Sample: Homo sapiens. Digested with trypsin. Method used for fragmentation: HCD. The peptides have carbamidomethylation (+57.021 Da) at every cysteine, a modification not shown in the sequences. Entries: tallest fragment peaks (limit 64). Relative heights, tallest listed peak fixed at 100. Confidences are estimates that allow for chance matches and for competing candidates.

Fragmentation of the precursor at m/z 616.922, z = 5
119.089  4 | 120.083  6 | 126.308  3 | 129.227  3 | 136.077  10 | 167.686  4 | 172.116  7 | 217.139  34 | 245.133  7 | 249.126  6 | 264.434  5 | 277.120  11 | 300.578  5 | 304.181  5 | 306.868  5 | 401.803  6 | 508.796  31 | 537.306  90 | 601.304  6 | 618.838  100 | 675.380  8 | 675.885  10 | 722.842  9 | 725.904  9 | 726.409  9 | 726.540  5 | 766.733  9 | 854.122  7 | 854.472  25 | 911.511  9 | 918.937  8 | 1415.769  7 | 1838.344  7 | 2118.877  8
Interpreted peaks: [(508.796, "y9++"), (537.306, "y10++"), (618.838, "y11++"), (675.380, "y12++"), (725.904, "y13++"), (854.472, "y16++"), (854.122, "y23+++"), (245.133, "b2+"), (722.842, "b12++"), (217.139, "a2+"), (249.126, "internal-FE-CO"), (277.120, "internal-FE"), (120.083, "imm. F"), (136.077, "imm. Y"), (675.885, "y12++ isotope"), (726.409, "y13++ isotope")]
Candidate peptides:
- MIFEVM(ox)QNNHIASVTLYGPPRPGSHLR, 85%
- M(ox)IFEVMQNNHIASVTLYGPPRPGSHLR, 5%
Modifications: oxidation on M6; Calculated mass: 3079.5484 Da; Intensity explained: 78%; Cleavages seen: 9 of 26; Protein: Phagosome assembly factor 1 (PHAF1, Q9BSU1); Residues whose order the peaks leave open: M1-I2, F3-E4, V5-I11, S13-V14, P19-R27